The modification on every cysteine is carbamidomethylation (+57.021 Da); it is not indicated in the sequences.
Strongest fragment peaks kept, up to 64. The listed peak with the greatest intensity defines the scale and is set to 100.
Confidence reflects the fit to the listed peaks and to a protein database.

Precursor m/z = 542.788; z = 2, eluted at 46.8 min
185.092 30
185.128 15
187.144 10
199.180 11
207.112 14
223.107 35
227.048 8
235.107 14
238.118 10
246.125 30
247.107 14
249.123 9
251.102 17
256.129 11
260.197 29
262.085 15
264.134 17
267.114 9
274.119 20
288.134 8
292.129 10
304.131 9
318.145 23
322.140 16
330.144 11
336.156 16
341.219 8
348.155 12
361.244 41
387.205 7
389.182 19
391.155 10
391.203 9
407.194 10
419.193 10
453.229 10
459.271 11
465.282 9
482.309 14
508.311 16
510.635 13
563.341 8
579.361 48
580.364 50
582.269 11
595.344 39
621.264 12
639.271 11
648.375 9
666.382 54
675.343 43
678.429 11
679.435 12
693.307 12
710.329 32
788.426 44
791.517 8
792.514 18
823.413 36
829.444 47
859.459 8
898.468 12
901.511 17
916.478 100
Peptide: APSYASFTLK (almost certain)
Modifications: none | Intensity explained: 38% | Bonds covered: 7 of 9 | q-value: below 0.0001 | Protein match: PDZ domain-containing protein (LMXM_12_1120, E9AP12) | Precursor neutral mass: 1083.561 Da | Order taken from the database: A1-P2, L9-K10
Fragment assignments: 238.12 = b(3)-H2O | 256.13 = b(3) | 260.20 = y(2) | 304.13 = internal SYA-H2O | 318.15 = internal SFT-H2O | 322.14 = internal SYA | 330.14 = internal PSY-H2O | 336.16 = internal SFT | 348.16 = internal PSY | 361.24 = y(3) | 407.19 = internal ASFT | 419.19 = b(4) | 508.31 = y(4) | 595.34 = y(5) | 648.38 = y(6)-H2O | 666.38 = y(6) | 829.44 = y(7) | 898.47 = y(8)-H2O | 916.48 = y(8)
Likely also present: QYIVPPPIR, charge 2, m/z 541.82; its peaks: 292.13 = b(2) | 482.31 = y(4) | 579.36 = y(5) | 678.43 = y(6) | 791.52 = y(7)

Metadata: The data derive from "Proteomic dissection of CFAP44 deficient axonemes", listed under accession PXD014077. The biological source of the sample is Leishmania mexicana MHOM/GT/2001/U1103. Sample conditions: strain: MHOM/GT/2001/U1103 Cas9 T7; material: flagellar skeletons (axonemes) of promastigotes; genotype: parental (Cas9 T7); extract: detergent- and salt-insoluble flagellar skeleton fraction. Peptides were produced with trypsin as the protease. Instrument: Q Exactive (fragmentation by HCD).